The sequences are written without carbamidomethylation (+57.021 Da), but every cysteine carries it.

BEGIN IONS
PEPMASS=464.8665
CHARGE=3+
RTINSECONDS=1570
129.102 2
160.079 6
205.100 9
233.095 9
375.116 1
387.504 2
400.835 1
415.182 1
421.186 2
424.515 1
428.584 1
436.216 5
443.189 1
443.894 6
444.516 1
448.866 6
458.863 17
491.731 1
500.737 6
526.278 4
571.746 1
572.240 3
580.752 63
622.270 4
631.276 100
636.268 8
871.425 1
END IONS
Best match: MTCEGCKGFFR (prob. 99%)
Calculated mass: 1391.5784 Da; Error: -0.6 ppm; Intensity explained: 87%; Precursor neutral mass: 1391.578 Da
Assignments: 526.278 y4, 871.425 y7, 436.216 y7 2+, 500.737 y8 2+, 580.752 y9 2+, 387.504 y9 3+, 631.276 y10 2+, 421.186 y10 3+, 233.095 b2, 491.731 y8-H2O 2+, 571.746 y9-H2O 2+, 572.240 y9-NH3 2+, 622.270 y10-H2O 2+, 375.116 b3-H2O, 205.100 a2, 458.863 precursor-H2O 3+

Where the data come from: Ion dissociation was performed by HCD. No biological sample was used; the peptides were synthesised.